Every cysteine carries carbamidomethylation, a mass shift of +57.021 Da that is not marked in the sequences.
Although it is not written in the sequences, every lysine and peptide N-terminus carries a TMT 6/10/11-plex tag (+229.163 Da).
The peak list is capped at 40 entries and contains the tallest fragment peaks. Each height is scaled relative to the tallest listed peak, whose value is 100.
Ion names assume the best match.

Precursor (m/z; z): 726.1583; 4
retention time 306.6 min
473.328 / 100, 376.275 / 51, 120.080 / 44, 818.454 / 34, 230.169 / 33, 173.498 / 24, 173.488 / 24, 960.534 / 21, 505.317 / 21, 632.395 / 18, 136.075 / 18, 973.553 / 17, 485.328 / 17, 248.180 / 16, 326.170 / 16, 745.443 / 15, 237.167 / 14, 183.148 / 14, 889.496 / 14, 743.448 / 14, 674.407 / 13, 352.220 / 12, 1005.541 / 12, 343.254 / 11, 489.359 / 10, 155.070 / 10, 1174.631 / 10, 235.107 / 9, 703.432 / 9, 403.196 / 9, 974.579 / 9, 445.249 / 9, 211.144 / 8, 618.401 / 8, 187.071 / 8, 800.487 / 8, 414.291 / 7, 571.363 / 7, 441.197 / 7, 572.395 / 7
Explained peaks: y1 (376.275); y2 (473.328); y2^2 (237.167); y3 (572.395); y7 (974.579); b1 (343.254); b2 (414.291); b3 (485.328); b4 (632.395); b5 (703.432); b6 (818.454); b7 (889.496); b8 (960.534); b10 (1174.631); int. PI-28 (183.148); int. AD (187.071); int. PI (211.144); int. AY (235.107); int. DPI (326.170); int. APAY (403.196); int. DPID (441.197); immonium F (120.080); immonium Y (136.075); intact tag (230.169)
Peptide matches:
  IAAFADAAVDPIDFPIAPAYAVPK | 99%
Calculated mass: 2900.6094 Da; Precursor mass error: -1.8 ppm; Bonds covered: 13 of 23; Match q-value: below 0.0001; Source protein: Acetyl-CoA acetyltransferase, mitochondrial (ACAT1, A0A4X1UYA3); Protein positions: 359-382; Order taken from the database: V9-D10, P11-A17, P18-A21

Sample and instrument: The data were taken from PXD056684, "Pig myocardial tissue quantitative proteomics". The sample is from Sus scrofa domesticus. Sample details: strain: Large White; material: myocardial tissue. The sample was digested using trypsin. Acquired on Orbitrap Fusion with HCD.